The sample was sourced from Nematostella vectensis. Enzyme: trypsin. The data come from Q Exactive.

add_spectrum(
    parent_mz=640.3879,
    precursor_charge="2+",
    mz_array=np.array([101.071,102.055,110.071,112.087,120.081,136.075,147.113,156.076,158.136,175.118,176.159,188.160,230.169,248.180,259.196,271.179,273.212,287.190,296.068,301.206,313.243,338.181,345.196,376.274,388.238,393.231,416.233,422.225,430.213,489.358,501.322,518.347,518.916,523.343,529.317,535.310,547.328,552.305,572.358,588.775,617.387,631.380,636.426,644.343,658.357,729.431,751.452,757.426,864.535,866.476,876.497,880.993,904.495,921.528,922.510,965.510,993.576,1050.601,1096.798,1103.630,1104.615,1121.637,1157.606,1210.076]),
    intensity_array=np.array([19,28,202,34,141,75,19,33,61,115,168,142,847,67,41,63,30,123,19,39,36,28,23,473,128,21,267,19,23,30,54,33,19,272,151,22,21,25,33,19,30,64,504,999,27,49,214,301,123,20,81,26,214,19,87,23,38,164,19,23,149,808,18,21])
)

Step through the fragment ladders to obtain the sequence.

Precursor m/z = 640.3879, charge = 2+, neutral mass = 1278.761 Da.

With water plus a proton (19.018) as the starting point, the y ladder from the C-terminus reads:
y1 376.274: +357.256 = K(+229.16)
y2 523.343: +147.069 = F
y3 636.426: +113.083 = L/I
y4 751.452: +115.026 = D
y5 864.535: +113.083 = L/I
y6 993.576: +129.041 = E
Gap between the last y ion and the whole peptide (MH+): 286.19 = G with the terminal +229.16

b-ion series, N-terminus onward, starting at 1.007 (a proton):
b1 287.190: +286.183 = G with the terminal +229.16
b2 416.233: +129.043 = E
b3 529.317: +113.084 = L/I
b4 644.343: +115.026 = D
b5 757.426: +113.083 = L/I
b6 904.495: +147.069 = F
Subtract the last b ion from the whole peptide (MH+, less water): 357.26 = K(+229.16)

[+229.1629]-GELDLFK[+229.1629] is the matched peptide, and its calculated mass is 1278.759 Da. The ladders do not distinguish L from I.

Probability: 99%
Peak annotations: 102.055: immonium E, 120.081: immonium F, 230.169: tag ion, 259.196: a1, 287.190: b1, 376.274: y1, 388.238: a2, 416.233: b2, 501.322: a3, 523.343: y2, 529.317: b3, 631.380: precursor-18^2+, 636.426: y3, 644.343: b4, 729.431: a5, 751.452: y4, 757.426: b5, 864.535: y5, 876.497: a6, 904.495: b6, 993.576: y6